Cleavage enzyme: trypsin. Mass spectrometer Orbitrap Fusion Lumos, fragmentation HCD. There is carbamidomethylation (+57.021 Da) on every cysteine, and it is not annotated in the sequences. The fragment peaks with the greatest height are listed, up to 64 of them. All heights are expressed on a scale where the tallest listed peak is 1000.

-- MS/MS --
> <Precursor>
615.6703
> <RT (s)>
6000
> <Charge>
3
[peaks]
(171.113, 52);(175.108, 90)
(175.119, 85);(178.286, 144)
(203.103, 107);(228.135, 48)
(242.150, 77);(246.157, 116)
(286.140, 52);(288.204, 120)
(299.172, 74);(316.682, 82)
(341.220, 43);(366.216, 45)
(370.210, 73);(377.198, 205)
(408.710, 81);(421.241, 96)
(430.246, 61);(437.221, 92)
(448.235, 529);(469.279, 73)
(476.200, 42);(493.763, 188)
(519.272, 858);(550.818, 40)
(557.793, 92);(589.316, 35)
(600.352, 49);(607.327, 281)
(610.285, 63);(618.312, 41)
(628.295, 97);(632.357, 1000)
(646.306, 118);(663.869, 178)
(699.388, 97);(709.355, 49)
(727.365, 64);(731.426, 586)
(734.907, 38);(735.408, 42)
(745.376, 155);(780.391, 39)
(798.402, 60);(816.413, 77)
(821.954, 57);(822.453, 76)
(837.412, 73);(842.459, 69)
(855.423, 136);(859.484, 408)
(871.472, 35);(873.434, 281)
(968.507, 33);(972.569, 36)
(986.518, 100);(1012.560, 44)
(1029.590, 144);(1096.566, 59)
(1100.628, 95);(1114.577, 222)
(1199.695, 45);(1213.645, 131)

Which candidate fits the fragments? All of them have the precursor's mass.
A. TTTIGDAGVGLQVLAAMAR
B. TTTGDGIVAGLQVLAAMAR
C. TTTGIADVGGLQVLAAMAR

Option B. b and y ions with a match: 20 for A, 27 for B and 20 for C.

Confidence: 99%
Peak labels: {"int GI": 171.113, "a2": 175.108, "y1": 175.119, "b2": 203.103, "int QV": 228.135, "int LQ": 242.150, "y2": 246.157, "b3-H2O": 286.140, "int GLQ": 299.172, "y6(2+)": 316.682, "int LQV": 341.220, "y7(2+)": 366.216, "int AGLQ": 370.210, "y3": 377.198, "y8(2+)": 430.246, "y4": 448.235, "b5": 476.200, "y5": 519.272, "y11(2+)": 550.818, "y12(2+)": 600.352, "a7": 618.312, "b7-H2O": 628.295, "y6": 632.357, "b7": 646.306, "b8-H2O": 727.365, "y7": 731.426, "b8": 745.376, "b9-H2O": 798.402, "b9": 816.413, "y17(2+)": 821.954, "y17(2+) M+1": 822.453, "y8-NH3": 842.459, "b10-H2O": 855.423, "y8": 859.484, "b10": 873.434, "b11-H2O": 968.507, "y9": 972.569, "b11": 986.518, "y10-NH3": 1012.560, "y10": 1029.590, "b12-H2O": 1096.566, "y11": 1100.628, "b12": 1114.577, "y12": 1199.695, "b13": 1213.645}